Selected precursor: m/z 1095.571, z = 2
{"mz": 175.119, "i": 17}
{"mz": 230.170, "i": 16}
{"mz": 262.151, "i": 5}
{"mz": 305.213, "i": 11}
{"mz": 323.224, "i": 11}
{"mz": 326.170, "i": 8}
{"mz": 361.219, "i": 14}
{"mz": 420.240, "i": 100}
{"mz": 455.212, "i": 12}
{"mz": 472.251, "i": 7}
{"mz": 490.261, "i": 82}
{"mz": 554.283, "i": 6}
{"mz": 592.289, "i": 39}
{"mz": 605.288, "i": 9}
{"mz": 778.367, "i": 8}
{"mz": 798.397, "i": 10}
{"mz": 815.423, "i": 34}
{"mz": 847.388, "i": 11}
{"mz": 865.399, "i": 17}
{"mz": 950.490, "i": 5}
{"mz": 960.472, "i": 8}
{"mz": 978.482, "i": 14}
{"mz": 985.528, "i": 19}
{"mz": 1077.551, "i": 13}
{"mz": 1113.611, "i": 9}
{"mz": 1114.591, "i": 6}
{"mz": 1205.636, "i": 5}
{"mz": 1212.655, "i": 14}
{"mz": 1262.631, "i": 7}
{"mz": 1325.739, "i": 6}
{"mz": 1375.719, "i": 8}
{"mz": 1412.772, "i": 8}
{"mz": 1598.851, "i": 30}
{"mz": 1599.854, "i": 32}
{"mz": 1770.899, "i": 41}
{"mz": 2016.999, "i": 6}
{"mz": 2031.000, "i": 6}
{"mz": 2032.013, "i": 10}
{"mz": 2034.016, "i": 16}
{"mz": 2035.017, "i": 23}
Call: (tmtpro)-N(deam)GDWSIVQGLPIDEVSR
Conf.: 0.99
Formula: C90[13C]7H153N23[15N]2O32
Theoretical neutral mass: 2189.1289 Da
Backbone bonds with an ion: 14 of 16
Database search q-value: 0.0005
Fragment assignments:
175.119	y1
262.151	y2
305.213	whole tag
326.170	int(PID)
361.219	y3
420.240	b1
455.212	int(PIDE)
472.251	y4-H2O
490.261	y4
554.283	int(PIDEV)
592.289	b3
605.288	y5
778.367	b4
798.397	y7-NH3
815.423	y7
847.388	b5-H2O
865.399	b5
950.490	a6
960.472	b6-H2O
978.482	b6
985.528	y9
1077.551	b7
1212.655	y11
1262.631	b9
1325.739	y12
1375.719	b10
1412.772	y13
1598.851	y14
1599.854	y14 iso1
1770.899	y16

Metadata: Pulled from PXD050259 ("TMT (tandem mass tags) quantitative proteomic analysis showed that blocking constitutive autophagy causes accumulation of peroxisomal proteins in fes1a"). The sample derives from Arabidopsis thaliana. Experimental condition: material: seedlings; medium: MS solid medium. Digestion protease: trypsin. Tandem mass spectra were obtained on Q Exactive HF by means of HCD fragmentation.